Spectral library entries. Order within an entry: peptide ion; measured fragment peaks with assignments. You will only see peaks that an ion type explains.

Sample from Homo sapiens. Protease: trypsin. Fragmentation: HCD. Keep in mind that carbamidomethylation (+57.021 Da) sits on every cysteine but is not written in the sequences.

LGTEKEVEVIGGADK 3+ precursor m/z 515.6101
129.1024 145 y1-H2O
130.0861 41 y1-NH3
143.1179 42 a2
147.1130 109 y1
171.1129 122 b2
185.1648 114 int(VI-CO)
201.1236 176 int(EV-CO)
213.1597 36 int(VI)
229.1191 20 int(EV)
231.0974 22 int(TE)
244.1290 21 y2-H2O
262.1392 88 y2
280.6578 22 y6^2
301.1144 46 int(GGAD)
333.1764 16 y3
383.1940 17 b4-H2O
390.1989 134 y4
447.2202 999 y5
560.3038 486 y6
640.3292 37 b6-H2O
658.3453 40 b6
659.3713 147 y7
716.3633 18 y14^2
739.3979 19 b7-H2O
757.4081 48 b7
788.4167 53 y8
868.4428 55 b8-H2O
886.4528 240 b8
967.5148 54 b9-H2O
985.5255 194 b9
1016.5339 19 y10
Est. probability: 99%

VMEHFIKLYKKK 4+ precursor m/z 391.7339
110.0726 229 immonium H
120.0821 676 immonium F
129.1036 999 y1-H2O
130.0877 150 y1-NH3
147.1141 182 y1
203.1230 221 a2
231.1152 446 b2
257.1993 155 y2-H2O
275.2110 158 y2
398.1531 190 int(MEH)
402.2592 180 y9^3
402.5949 185 y9^3 iso1
403.3057 118 y3
414.1812 98 int(EHF)
445.2746 99 y10^3
445.6088 120 y10^3 iso1
488.9560 695 y11^3
489.2908 795 y11^3 iso1
534.3574 216 y8^2
545.2226 161 int(MEHF)
566.3710 260 y4
594.3714 108 y9-NH3^2
602.8876 455 y9^2
658.4024 141 y10-H2O^2
667.4088 222 y10^2
679.4570 235 y5
807.5495 107 y6
Est. probability: 99%

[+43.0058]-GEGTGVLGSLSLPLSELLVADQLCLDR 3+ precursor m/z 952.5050
175.1192 343 y1
183.1493 163 int(LP-CO)
201.1237 109 int(SL)
211.1445 161 int(LP)
230.0773 126 b2
287.0981 169 b3
290.1461 115 y2
370.1358 227 b4-H2O
388.1459 208 b4
403.2309 119 y3
427.1580 999 b5-H2O
427.2172 165 int(PLSE)
445.1673 554 b5
516.2384 184 a6
526.2256 173 b6-H2O
540.2987 141 int(PLSEL)
544.2355 919 b6
563.2602 404 y4
653.3908 219 int(PLSELL)
657.3196 260 b7
676.3486 233 y5
714.3434 118 b8
804.4056 289 y6
919.4280 629 y7
990.4666 980 y8
1089.5355 713 y9
1202.6171 357 y10
1741.9235 255 y15
Est. probability: 99%

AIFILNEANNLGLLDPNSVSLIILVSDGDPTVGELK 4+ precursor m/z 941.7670
120.0812 379 immonium F
129.1024 132 y1-H2O
130.0864 63 y1-NH3
143.1181 79 int(LG-CO)
147.1129 114 y1
157.1338 262 a2
171.1130 94 int(LG)
185.1288 281 b2
199.1808 80 int(IL-CO)
212.1030 111 int(PN)
227.1757 122 int(IL)
233.1648 77 int(IF-CO)
260.1973 167 y2
261.1597 66 int(IF)
281.1246 110 int(PNS-H2O)
284.1972 64 int(LGL)
299.1356 112 int(PNS)
332.1970 472 b3
398.2039 117 int(PNSV)
399.2269 80 int(GLLD)
417.2862 93 a4
445.2815 366 b4
446.2596 374 y4
485.2370 85 int(PNSVS)
545.3307 110 y5
558.3648 153 b5
598.3218 141 int(PNSVSL)
743.4311 999 y7
801.4534 122 b7
858.4579 94 y8
915.4795 442 y9
1030.5070 389 y10
1083.5431 92 b10-NH3
1100.5747 234 b10
1117.5387 949 y11
1213.6604 158 b11
1216.6074 532 y12
1253.6609 142 b12-NH3
1270.6808 234 b12
1329.6892 281 y13
1442.7721 240 y14
1555.8625 90 y15
1755.9891 88 y17
Est. probability: 99%

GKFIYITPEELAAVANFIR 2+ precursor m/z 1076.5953
175.1194 52 y1
186.1241 240 b2
233.1658 133 int(FI-CO)
249.1598 90 int(IY-CO)
261.1607 195 int(FI)
277.1557 45 int(IY)
305.1976 47 a3
315.1816 303 b3-H2O
333.1933 298 b3
389.2584 49 int(KFI)
418.2843 180 a4
424.2242 258 int(FIY)
428.2672 33 b4-H2O
429.2494 41 b4-NH3
446.2774 382 b4
581.3420 182 a5
591.3286 84 b5-H2O
609.3400 482 b5
620.3519 146 y5
694.4317 176 a6
704.4193 41 b6-H2O
719.4166 42 y6
722.4261 451 b6
790.4519 47 y7
795.4734 91 a7
805.4590 127 b7-H2O
823.4726 389 b7
861.4962 89 y8
974.5850 96 y9
1103.6248 39 y10
1329.7174 999 y12
1430.7736 612 y13
1543.8461 157 y14
1544.8561 183 y14 iso1
1706.9116 117 y15
1707.9136 181 y15 iso1
Est. probability: 99%